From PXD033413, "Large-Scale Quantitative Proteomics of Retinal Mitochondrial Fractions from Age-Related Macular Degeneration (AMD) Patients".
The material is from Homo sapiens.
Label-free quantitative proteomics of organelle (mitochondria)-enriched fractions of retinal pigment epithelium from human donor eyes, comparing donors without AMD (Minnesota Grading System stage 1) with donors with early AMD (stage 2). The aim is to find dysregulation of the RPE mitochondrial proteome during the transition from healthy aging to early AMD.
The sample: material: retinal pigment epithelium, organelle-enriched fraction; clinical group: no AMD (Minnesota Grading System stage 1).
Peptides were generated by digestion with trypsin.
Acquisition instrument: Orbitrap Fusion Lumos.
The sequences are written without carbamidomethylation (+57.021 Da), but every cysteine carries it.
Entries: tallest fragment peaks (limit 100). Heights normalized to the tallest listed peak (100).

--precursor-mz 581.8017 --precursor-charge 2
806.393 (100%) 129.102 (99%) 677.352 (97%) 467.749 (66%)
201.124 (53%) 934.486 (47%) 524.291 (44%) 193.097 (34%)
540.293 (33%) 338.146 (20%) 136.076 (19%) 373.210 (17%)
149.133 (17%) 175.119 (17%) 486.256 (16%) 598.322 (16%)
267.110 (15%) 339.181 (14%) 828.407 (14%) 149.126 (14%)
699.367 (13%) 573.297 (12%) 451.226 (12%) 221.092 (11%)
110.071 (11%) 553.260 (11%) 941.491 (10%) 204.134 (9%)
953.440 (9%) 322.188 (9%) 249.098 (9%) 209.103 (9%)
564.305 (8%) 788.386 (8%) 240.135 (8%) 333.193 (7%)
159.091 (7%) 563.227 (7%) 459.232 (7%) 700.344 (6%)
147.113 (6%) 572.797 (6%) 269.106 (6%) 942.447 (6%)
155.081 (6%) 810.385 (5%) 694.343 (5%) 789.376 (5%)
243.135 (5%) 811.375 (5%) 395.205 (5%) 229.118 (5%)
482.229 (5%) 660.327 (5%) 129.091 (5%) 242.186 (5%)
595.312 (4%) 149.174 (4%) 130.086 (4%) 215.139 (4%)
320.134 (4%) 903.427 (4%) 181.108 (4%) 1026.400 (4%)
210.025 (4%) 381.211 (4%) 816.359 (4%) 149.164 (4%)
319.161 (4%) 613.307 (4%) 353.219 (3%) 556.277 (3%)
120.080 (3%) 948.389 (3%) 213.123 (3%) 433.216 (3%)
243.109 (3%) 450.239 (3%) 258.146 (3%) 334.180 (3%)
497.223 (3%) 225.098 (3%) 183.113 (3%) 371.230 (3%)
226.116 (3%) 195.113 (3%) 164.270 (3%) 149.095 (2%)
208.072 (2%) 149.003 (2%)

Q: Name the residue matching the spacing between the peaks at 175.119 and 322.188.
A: Observed difference: 147.069. Matching residue: phenylalanine (F). Residue mass: 147.068.

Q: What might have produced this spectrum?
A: DIKEHAFFR
Reliability: 99%

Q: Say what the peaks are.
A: imm H 110.07, imm F 120.08, y(1) 175.12, HA-CO internal 181.11, a(2) 201.12, HA internal 209.10, b(2) 229.12, KE-H2O internal 240.14, IK internal 242.19, EH-H2O internal 249.10, KE internal 258.15, EH internal 267.11, EHA-H2O internal 320.13, y(2) 322.19, EHA internal 338.15, y(5)^2+ 339.18, IKE-H2O internal 353.22, IKE internal 371.23, KEH internal 395.21, y(7)-NH3^2+ 459.23, y(7)^2+ 467.75, b(4) 486.26, y(8)^2+ 524.29, y(4) 540.29, precursor-H2O^2+ 572.80, precursor-NH3^2+ 573.30, y(5)-NH3 660.33, y(5) 677.35, y(6)-H2O 788.39, y(6)-NH3 789.38, y(6) 806.39, y(7) 934.49

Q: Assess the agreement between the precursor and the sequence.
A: We calculate m/z 581.8038, so the error is -3.6 ppm.